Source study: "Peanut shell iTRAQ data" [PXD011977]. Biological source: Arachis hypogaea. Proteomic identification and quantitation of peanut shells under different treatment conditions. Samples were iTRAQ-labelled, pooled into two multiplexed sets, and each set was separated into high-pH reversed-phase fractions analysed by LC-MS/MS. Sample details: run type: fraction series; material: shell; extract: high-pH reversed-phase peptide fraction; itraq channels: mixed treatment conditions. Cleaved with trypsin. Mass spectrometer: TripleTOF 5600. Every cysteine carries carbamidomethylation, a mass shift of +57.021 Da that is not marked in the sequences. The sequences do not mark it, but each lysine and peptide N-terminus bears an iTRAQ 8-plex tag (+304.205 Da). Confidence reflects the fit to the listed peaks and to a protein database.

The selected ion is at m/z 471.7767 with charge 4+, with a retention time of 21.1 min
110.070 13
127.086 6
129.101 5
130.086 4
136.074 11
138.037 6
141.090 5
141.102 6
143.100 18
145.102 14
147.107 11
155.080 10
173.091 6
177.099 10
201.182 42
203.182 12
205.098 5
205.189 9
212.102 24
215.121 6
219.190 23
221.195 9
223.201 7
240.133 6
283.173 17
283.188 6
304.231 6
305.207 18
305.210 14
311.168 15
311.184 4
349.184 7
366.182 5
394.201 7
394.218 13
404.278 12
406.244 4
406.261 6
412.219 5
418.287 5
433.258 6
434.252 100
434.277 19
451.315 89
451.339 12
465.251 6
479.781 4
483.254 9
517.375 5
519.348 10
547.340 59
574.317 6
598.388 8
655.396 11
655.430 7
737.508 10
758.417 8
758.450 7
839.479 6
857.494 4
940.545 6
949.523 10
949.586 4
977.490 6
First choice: EIPGGVTAAEGFK
Match confidence: confident, 99%
Competing matches: nothing close
Elemental formula: C71[13C]14H138N20[15N]2O25
Mass error: +8.6 ppm
Bonds covered: 7 of 12
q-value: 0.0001
Precursor neutral mass: 1883.078 Da
Stretches of unproven order: P3-G5, T7-E10
Ions assigned: internal PGG = 212.102, tag ion = 305.210, internal PGGV = 311.168, a(1) = 406.261, internal PGGVT = 412.219, b(1) = 434.252, y(1) = 451.315, internal PGGVTA = 483.254, a(2) = 519.348, b(2) = 547.340, y(2) = 598.388, y(3) = 655.396, b(5) = 758.450, b(6)-H2O = 839.479, b(6) = 857.494, b(7)-H2O = 940.545